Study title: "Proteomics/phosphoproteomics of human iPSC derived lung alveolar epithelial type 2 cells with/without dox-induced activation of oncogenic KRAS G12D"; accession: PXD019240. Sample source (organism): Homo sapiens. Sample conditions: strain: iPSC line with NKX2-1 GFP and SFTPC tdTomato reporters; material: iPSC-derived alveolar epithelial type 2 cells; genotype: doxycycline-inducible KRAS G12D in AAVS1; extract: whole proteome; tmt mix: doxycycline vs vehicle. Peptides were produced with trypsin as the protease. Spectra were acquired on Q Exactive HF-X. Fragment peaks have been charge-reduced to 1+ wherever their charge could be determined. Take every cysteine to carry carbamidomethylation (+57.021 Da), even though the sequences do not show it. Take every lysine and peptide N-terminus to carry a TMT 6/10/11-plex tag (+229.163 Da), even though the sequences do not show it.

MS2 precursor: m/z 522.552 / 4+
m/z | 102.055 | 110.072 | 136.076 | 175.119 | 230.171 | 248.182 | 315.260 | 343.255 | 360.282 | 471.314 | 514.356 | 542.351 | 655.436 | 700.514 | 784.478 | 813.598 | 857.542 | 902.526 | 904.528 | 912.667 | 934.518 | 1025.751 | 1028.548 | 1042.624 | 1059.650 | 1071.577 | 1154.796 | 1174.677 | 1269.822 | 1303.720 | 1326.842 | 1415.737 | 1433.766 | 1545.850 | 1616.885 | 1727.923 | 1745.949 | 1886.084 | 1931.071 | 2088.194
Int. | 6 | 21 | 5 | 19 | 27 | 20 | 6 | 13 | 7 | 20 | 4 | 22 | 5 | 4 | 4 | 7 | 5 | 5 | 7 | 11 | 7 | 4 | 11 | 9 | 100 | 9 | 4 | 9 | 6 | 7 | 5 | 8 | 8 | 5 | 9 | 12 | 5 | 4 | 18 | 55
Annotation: y1 +R (175.119) | y6 (1059.650) | y7 +D (1174.677) | y8 +E (1303.720) | y10 +LE (1545.850) | y11 +A (1616.885) | b1 +I (343.255) | b2 +Q (471.314) | b3 +A (542.351) | b4 +L (655.436) | b5 +E (784.478) | b7 +ED (1028.548) | y6-NH3 (1042.624) | y9-NH3 (1415.737) | y12-NH3 (1727.923) | a1 (315.260) | a3 (514.356) | E immonium (102.055) | whole tag (230.171)
Proposed sequence: IQALEEDLREKER (high, 99%)
Modified residues: only the fixed ones
Explained intensity: 58%
Cleavages seen: 8 of 12
Taxon: Homo sapiens
Neutral mass: 2086.179 Da
Residues whose order the peaks leave open: L8-E12